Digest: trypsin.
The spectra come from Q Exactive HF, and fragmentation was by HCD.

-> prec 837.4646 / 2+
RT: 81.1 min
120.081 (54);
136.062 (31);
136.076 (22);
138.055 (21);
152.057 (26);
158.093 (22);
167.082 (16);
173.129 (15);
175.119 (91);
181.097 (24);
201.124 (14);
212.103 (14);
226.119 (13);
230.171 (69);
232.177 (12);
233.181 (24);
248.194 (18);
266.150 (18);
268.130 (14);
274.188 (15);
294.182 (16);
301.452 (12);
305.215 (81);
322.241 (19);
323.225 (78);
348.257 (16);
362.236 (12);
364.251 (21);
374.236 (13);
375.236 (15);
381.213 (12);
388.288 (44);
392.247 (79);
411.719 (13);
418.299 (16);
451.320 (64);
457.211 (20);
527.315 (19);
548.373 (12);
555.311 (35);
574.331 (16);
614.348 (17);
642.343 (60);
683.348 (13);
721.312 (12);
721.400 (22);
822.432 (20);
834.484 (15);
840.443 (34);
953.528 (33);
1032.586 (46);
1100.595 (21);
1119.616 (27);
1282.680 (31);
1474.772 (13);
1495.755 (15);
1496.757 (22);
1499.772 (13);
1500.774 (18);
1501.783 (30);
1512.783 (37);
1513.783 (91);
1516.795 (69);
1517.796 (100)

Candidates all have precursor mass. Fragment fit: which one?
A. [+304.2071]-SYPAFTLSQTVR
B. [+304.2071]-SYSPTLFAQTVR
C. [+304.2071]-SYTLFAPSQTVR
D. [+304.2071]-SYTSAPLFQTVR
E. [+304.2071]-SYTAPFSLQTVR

It is B, [+304.2071]-SYSPTLFAQTVR. Matched b and y ion counts: 7 for A, 15 for B, 7 for C, 7 for D and 7 for E.

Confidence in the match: near certain
Peaks accounted for: 120.081: imm(F); 136.076: imm(Y); 158.093: y1-17; 175.119: y1; 274.188: y2; 305.215: intact tag; 364.251: a1; 375.236: y3; 392.247: b1; 527.315: a2; 555.311: b2; 574.331: y5; 614.348: a3; 642.343: b3; 721.400: y6; 822.432: b5-18; 834.484: y7; 840.443: b5; 953.528: b6; 1032.586: y9; 1100.595: b7; 1119.616: y10; 1282.680: y11